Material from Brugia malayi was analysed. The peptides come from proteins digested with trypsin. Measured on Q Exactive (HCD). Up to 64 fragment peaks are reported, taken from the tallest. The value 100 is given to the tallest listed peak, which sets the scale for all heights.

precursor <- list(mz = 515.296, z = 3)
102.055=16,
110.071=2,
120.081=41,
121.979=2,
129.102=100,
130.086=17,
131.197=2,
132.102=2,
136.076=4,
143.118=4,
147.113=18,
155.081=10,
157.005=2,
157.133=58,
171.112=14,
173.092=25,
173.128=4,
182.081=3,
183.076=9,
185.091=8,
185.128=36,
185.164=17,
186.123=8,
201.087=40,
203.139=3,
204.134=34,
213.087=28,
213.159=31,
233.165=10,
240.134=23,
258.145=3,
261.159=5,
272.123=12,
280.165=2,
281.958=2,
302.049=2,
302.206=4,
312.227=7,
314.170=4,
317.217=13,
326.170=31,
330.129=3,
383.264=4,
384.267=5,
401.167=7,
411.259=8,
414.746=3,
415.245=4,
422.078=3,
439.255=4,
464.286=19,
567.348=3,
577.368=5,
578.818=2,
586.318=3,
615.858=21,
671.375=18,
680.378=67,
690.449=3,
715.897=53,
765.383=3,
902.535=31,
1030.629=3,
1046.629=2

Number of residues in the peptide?
Its length is 14 residues.

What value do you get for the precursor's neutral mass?
1542.866 Da, which is the difference m/z − 1.00728 multiplied by 3.

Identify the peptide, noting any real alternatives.
1. IAEAEKPDLIFLGK - 99%

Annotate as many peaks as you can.
y1 at 147.113 | y2 at 204.134 | y3 at 317.217 | y4 at 464.286 | y5 at 577.368 | y6 at 690.449 | y8 at 902.535 | y9 at 1030.629 | y11 2+ at 615.858 | y12 2+ at 680.378 | y13 2+ at 715.897 | b2 at 185.128 | b3 at 314.170 | y1-H2O at 129.102 | y1-NH3 at 130.086 | y2-H2O at 186.123 | y12-H2O 2+ at 671.375 | a2 at 157.133 | LG-CO internal at 143.118 | LG internal at 171.112 | AE-CO internal at 173.092 | AE-H2O internal at 183.076 | PD-CO internal at 185.091 | AE internal at 201.087 | PD internal at 213.087 | IF-CO internal at 233.165 | EK-H2O internal at 240.134 | EK internal at 258.145 | IF internal at 261.159 | AEA internal at 272.123 | PDL internal at 326.170 | EAE internal at 330.129 | AEAE internal at 401.167 | PDLI internal at 439.255 | PDLIF internal at 586.318 | immonium E at 102.055 | immonium F at 120.081

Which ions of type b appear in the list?
b2 and b3.